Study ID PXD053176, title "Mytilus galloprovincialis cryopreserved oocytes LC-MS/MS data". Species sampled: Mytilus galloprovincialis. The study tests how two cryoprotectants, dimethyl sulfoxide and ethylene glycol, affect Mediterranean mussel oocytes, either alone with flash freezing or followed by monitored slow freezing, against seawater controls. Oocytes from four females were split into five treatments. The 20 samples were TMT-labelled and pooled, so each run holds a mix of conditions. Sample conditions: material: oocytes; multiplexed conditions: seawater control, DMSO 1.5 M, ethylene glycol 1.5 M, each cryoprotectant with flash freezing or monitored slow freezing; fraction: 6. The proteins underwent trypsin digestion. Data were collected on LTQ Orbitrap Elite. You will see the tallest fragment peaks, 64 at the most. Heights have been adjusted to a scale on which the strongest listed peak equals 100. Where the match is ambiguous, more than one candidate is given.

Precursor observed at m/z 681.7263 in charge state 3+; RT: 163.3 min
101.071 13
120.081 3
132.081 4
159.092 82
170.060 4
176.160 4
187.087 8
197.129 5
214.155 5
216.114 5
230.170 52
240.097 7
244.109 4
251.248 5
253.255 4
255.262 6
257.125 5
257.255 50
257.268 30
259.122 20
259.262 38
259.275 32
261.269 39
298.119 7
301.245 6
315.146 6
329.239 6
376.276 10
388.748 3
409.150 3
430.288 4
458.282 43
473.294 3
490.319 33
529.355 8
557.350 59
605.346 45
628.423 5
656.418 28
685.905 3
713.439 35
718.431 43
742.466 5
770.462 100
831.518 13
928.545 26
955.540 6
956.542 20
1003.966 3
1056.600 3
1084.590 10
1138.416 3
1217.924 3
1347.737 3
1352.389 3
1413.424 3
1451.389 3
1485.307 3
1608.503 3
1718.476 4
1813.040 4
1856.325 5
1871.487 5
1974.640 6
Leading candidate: [+229.1629]-VEVVGGWQQILDNK[+229.1629] - high, 99%
Calculated monoisotopic mass: 2042.1566 Da; Error: +0.2 ppm; Source protein: Filamin (MGAL_10B000650, A0A8B6DL76); Residues: 1639-1652; Precursor neutral mass: 2042.157 Da; Order not fixed by the main ion series: none
Matched peaks:
101.071 13 Q immonium
120.081 3 n/a
132.081 4 n/a
159.092 82 W immonium
170.060 4 n/a
176.160 4 n/a
187.087 8 n/a
197.129 5 n/a
214.155 5 n/a
216.114 5 GW-CO internal
230.170 52 cleaved tag
240.097 7 n/a
244.109 4 GW internal
251.248 5 n/a
253.255 4 n/a
255.262 6 n/a
257.125 5 QQ internal
257.255 50 n/a
257.268 30 n/a
259.122 20 n/a
259.262 38 n/a
259.275 32 n/a
261.269 39 n/a
298.119 7 n/a
301.245 6 a1
315.146 6 WQ internal
329.239 6 b1
376.276 10 y1
388.748 3 n/a
409.150 3 n/a
430.288 4 a2
458.282 43 b2
473.294 3 y2-NH3
490.319 33 y2
529.355 8 a3
557.350 59 b3
605.346 45 y3
628.423 5 a4
656.418 28 b4
685.905 3 n/a
713.439 35 b5
718.431 43 y4
742.466 5 a6
770.462 100 b6
831.518 13 y5
928.545 26 a7
955.540 6 n/a
956.542 20 b7
1003.966 3 n/a
1056.600 3 a8
1084.590 10 b8
1138.416 3 n/a
1217.924 3 n/a
1347.737 3 n/a
1352.389 3 n/a
1413.424 3 n/a
1451.389 3 n/a
1485.307 3 n/a
1608.503 3 n/a
1718.476 4 n/a
1813.040 4 n/a
1856.325 5 n/a
1871.487 5 n/a
1974.640 6 n/a